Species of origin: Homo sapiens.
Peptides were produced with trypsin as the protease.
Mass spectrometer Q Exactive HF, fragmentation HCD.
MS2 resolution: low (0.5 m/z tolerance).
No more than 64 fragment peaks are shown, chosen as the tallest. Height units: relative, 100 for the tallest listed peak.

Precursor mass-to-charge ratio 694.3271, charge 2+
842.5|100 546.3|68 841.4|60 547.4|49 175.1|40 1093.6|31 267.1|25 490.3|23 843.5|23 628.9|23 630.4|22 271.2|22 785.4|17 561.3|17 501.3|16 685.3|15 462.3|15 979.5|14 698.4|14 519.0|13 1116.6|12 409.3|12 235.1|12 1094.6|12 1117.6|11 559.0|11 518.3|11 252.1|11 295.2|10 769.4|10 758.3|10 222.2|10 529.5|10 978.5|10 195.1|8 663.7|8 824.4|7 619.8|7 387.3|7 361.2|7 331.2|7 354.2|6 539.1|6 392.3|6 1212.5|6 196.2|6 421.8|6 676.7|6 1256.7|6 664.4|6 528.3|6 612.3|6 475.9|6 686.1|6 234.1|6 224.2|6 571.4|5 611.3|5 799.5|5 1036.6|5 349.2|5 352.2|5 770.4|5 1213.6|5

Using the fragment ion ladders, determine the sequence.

Precursor m/z 694.3271, charge 2+, neutral mass 1386.640 Da.

y ions: C-terminus first, starting mass water plus a proton (19.018):
y1 175.1: +156.1 = R
y 361.2: +186.1 = a gap, perhaps W, or A + D, or E + G, or S + V
y 462.3: +101.1 = T
y 561.3: +99.0 = V
y 698.4: +137.1 = H
y 785.4: +87.0 = S
y 842.5: +57.1 = G
y 979.5: +137.0 = H
y 1036.6: +57.1 = G
y 1093.6: +57.0 = G
y 1256.7: +163.1 = Y
From the last y ion to the whole peptide (MH+): 130.9 = M

b-ion ladder, read starting at the N-terminus, from a single proton (1.007):
b2 295.2: +294.2 = a gap, perhaps F + F, or F + M(+15.99), or M + Y, or M(+15.99) + M(+15.99)
b3 352.2: +57.0 = G
b4 409.3: +57.1 = G
b5 546.3: +137.0 = H
b 1213.6: +667.3 = unidentified residues
Mass difference, last b ion to MH+ minus H2O: 156.0 = R

Sequence with mass gaps: MYGGHGSHVT(186.1 Da)R.

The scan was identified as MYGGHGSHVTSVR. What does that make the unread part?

- SV: calculated 186.100, observed 186.1
Calculated mass 1386.646 Da; observed 1386.640 Da.

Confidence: 99%
Peak assignments: 175.1 [y(1)]; 267.1 [a(2)]; 295.2 [b(2)]; 352.2 [b(3)]; 361.2 [y(3)]; 409.3 [b(4)]; 421.8 [y(8)^2]; 462.3 [y(4)]; 490.3 [y(9)^2]; 518.3 [a(5)]; 519.0 [y(10)^2]; 528.3 [b(5)-18]; 546.3 [b(5)]; 561.3 [y(5)]; 628.9 [y(12)^2]; 685.3 [prec-18^2]; 698.4 [y(6)]; 785.4 [y(7)]; 824.4 [y(8)-18]; 842.5 [y(8)]; 843.5 [y(8) isotope]; 979.5 [y(9)]; 1036.6 [y(10)]; 1093.6 [y(11)]; 1094.6 [y(11) isotope]; 1213.6 [b(12)]; 1256.7 [y(12)]